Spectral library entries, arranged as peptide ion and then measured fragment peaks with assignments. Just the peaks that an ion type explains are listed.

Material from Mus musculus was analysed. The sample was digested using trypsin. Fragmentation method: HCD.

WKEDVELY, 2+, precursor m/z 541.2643
-----
"102.056","192" "imm(E)"
"136.076","858" "imm(Y)"
"159.092","275" "imm(W)"
"182.081","999" "y1"
"295.165","210" "y2"
"298.155","164" "b2-17"
"315.183","66" "b2"
"344.145","108" "int EDV"
"444.223","49" "b3"
"473.189","82" "int EDVE"
"559.253","95" "b4"
"658.320","69" "b5"
"770.343","67" "b6-17"
"787.362","160" "b6"
-----
Certainty: confident, 99%